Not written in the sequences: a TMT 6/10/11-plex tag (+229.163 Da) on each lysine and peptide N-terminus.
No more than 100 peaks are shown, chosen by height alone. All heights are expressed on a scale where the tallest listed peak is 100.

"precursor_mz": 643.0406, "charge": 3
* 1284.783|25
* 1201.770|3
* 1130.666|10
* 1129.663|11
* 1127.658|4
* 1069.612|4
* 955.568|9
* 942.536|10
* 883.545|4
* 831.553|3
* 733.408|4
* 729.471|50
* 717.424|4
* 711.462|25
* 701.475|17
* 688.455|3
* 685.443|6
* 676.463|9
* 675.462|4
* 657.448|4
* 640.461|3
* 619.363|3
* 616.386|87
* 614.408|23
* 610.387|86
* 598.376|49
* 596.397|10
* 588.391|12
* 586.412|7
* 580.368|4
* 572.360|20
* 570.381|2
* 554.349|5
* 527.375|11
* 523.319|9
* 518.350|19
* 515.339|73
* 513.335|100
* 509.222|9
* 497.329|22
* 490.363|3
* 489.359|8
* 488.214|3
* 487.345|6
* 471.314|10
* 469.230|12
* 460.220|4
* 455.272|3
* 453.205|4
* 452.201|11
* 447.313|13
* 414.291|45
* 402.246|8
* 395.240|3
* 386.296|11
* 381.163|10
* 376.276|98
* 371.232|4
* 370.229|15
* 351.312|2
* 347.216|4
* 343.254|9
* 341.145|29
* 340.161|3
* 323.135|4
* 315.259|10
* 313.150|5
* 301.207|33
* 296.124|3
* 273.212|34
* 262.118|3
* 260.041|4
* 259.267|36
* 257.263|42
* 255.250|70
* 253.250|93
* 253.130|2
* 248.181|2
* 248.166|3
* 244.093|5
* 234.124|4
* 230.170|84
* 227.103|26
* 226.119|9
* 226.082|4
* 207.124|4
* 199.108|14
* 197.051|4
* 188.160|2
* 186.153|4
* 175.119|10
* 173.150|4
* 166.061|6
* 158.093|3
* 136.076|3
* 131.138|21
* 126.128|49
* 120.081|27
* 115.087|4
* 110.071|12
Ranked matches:
  AITTIPENFTPHK, 99%
Molecular formula: C83[13C]8H145N19[15N]2O24
Calculated mass: 1926.0980 Da
Share of listed intensity explained: 61%
Bond coverage: 10 of 12
Order taken from the database: P6-E7, F9-T10
Annotation: 376.276: y1 +K, 513.335: y2 +H, 610.387: y3 +P, 301.207: b1 +A, 414.291: b2 +I, 515.339: b3 +T, 616.386: b4 +T, 729.471: b5 +I, 955.568: b7 +PE, 1069.612: b8 +N, 347.216: y4-H2O^2, 497.329: b3-H2O, 598.376: b4-H2O, 711.462: b5-H2O, 273.212: a1, 386.296: a2, 487.345: a3, 588.391: a4, 701.475: a5, 199.108: internal TP, 226.082: internal EN-H2O, 227.103: internal PE, 234.124: internal NF-CO, 244.093: internal EN, 262.118: internal NF, 323.135: internal PEN-H2O, 341.145: internal PEN, 460.220: internal NFTP, 488.214: internal PENF, 110.071: immonium H, 120.081: immonium F, 230.170: cleaved tag, 126.128: reporter ion, 131.138: reporter ion

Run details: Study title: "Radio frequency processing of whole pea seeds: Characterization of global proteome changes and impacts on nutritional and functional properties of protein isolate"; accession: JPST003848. The sample was prepared from Lathyrus oleraceus subsp. oleraceus. Yellow pea seeds were treated with radio frequency processing and the protein isolate was analysed by TMT-labelled global proteomics. Runs are fractions of two TMT plexes; the mixed conditions are labelled within each run. Conditions of this sample: material: seed protein isolate. The enzyme used for digestion was trypsin. Instrument used: Q Exactive.